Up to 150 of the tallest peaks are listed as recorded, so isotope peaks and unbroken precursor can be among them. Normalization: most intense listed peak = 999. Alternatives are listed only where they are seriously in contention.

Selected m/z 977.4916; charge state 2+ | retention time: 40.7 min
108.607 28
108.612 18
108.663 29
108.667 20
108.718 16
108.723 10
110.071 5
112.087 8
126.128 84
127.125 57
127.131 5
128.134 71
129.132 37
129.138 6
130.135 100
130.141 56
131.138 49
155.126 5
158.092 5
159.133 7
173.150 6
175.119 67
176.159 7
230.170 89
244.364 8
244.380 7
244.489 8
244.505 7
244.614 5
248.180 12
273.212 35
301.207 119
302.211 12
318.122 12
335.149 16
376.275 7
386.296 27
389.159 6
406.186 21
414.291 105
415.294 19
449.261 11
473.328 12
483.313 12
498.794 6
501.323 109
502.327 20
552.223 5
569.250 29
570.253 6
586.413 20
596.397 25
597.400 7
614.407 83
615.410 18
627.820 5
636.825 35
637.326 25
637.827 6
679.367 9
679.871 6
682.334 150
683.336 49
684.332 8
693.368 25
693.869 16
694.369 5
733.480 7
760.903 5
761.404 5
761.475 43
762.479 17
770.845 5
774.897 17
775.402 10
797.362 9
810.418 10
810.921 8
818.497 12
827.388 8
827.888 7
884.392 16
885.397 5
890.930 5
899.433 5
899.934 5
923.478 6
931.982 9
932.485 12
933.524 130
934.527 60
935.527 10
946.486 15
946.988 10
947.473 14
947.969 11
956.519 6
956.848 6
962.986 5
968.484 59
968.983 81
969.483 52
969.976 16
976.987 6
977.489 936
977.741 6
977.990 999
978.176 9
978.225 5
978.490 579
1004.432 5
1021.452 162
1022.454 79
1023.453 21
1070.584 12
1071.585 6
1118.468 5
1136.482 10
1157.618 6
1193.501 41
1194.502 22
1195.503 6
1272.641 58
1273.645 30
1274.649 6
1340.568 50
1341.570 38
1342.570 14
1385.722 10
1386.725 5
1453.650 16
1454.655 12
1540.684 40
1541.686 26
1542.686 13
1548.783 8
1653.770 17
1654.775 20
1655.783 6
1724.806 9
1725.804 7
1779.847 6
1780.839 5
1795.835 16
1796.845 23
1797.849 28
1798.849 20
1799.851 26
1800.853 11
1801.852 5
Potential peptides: {"(+229.16)-ALSIFGDHSDIYAC(+57.02)R": "99%"}
PTMs: a TMT 6/10/11-plex tag on the N-terminus and carbamidomethylation on C14
Theoretical neutral mass: 1952.9617 Da
Mass error: +3.5 ppm
Protein match: Pyruvate:ferredoxin oxidoreductase (nifJ, A0ABX6NC80)
Residues: 120-134
Organism: Oceanidesulfovibrio marinus
Cleavage: one end was not made by the enzyme
Stretches of unproven order: none
Matched peaks: immonium H = 110.071 | immonium R-NH3 = 112.087 | reporter ion = 126.128 | reporter ion = 127.125 | reporter ion = 127.131 | reporter ion = 128.134 | reporter ion = 129.132 | reporter ion = 129.138 | reporter ion = 130.135 | reporter ion = 130.141 | reporter ion = 131.138 | y1-NH3 = 158.092 | y1 = 175.119 | whole tag = 230.170 | a1 = 273.212 | b1 = 301.207 | b1 13C = 302.211 | y2-NH3 = 318.122 | y2 = 335.149 | a2 = 386.296 | y3-NH3 = 389.159 | y3 = 406.186 | b2 = 414.291 | b2 13C = 415.294 | a3 = 473.328 | b3-H2O = 483.313 | b3 = 501.323 | b3 13C = 502.327 | y4-NH3 = 552.223 | y4 = 569.250 | y4 13C = 570.253 | a4 = 586.413 | b4-H2O = 596.397 | b4-H2O 13C = 597.400 | b4 = 614.407 | b4 13C = 615.410 | b10-H2O^2 = 627.820 | b10^2 = 636.825 | b10^2 13C = 637.326 | b10^2 13C2 = 637.827 | y5 = 682.334 | y5 13C = 683.336 | b11^2 = 693.368 | b11^2 13C = 693.869 | b11^2 13C2 = 694.369 | a5 = 733.480 | b5 = 761.475 | b5 13C = 762.479 | y13^2 = 770.845 | b12^2 = 774.897 | b12^2 13C = 775.402 | y6 = 797.362 | b13^2 = 810.418 | b13^2 13C = 810.921 | b6 = 818.497 | y14^2 = 827.388 | y14^2 13C = 827.888 | y7 = 884.392 | y7 13C = 885.397 | b7 = 933.524 | b7 13C = 934.527 | b7 13C2 = 935.527 | prec-H2O^2 = 968.484 | prec-NH3^2 = 968.983 | prec-NH3^2 13C = 969.483 | prec-NH3^2 13C2 = 969.976 | prec^2 = 977.489 | prec^2 13C = 977.990 | prec^2 13C2 = 978.490 | y8-NH3 = 1004.432 | y8 = 1021.452 | y8 13C = 1022.454 | y8 13C2 = 1023.453 | b8 = 1070.584 | b8 13C = 1071.585 | y9-H2O = 1118.468 | y9 = 1136.482 | b9 = 1157.618 | y10 = 1193.501 | y10 13C = 1194.502 | y10 13C2 = 1195.503 | b10 = 1272.641 | b10 13C = 1273.645 | b10 13C2 = 1274.649 | y11 = 1340.568 | y11 13C = 1341.570 | y11 13C2 = 1342.570 | b11 = 1385.722 | b11 13C = 1386.725 | y12 = 1453.650 | y12 13C = 1454.655 | y13 = 1540.684 | y13 13C = 1541.686 | y13 13C2 = 1542.686 | b12 = 1548.783 | y14 = 1653.770 | y14 13C = 1654.775 | y14 13C2 = 1655.783 | b14 = 1779.847 | b14 13C = 1780.839

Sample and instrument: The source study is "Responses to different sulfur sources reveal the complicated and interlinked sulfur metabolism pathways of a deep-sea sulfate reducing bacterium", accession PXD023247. Origin (species): Oceanidesulfovibrio marinus. Sample conditions: run type: fraction series; strain: CS1; material: cells. The enzyme used for digestion was trypsin. Measured on Q Exactive Plus (HCD).